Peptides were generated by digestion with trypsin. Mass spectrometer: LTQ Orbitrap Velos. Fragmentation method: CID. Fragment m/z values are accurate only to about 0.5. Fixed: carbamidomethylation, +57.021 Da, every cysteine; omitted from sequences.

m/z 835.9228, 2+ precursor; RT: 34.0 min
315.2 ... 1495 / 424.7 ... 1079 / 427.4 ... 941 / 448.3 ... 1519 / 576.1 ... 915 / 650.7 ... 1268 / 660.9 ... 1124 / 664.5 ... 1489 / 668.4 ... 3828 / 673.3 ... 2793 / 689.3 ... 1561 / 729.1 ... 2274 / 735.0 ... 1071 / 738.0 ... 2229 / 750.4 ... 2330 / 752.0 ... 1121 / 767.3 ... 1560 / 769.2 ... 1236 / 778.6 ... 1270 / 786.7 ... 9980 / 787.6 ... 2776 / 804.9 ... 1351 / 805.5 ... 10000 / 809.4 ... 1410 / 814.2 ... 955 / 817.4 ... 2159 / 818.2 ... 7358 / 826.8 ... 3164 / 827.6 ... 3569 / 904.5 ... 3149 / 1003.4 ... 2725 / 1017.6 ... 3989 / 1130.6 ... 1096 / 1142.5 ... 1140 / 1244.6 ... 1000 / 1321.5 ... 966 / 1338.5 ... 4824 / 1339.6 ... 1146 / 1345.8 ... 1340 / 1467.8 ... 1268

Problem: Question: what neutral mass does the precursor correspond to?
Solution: That works out to 1669.831 Da: (m/z − 1.00728) × 2.

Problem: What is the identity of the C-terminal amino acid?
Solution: K, lysine.

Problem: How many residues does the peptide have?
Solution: Residue count: 15.

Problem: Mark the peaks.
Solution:
315.2 → y3-H2O
427.4 → b4
448.3 → y4
664.5 → y12-H2O^2
668.4 → y6
673.3 → y12^2
729.1 → y13-H2O^2
738.0 → y13^2
750.4 → b7-NH3
767.3 → b7
786.7 → y14^2
805.5 → y7
826.8 → precursor-H2O^2
904.5 → y8
1003.4 → b9
1017.6 → y9
1130.6 → y10
1244.6 → y11
1338.5 → b12
1339.6 → b12 13C
1345.8 → y12
1467.8 → b13

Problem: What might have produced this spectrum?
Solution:
#1 VPETNLLVHGYDEGK 99%

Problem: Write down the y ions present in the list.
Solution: y4, y6, y7, y8, y9, y10, y11, y12, y13 and y14.

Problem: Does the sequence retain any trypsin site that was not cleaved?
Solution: No.

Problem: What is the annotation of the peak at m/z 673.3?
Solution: Ion: y12^2. m/z: 673.3. Corresponds to the last 12 residues (TNLLVHGYDEGK), charge 2+.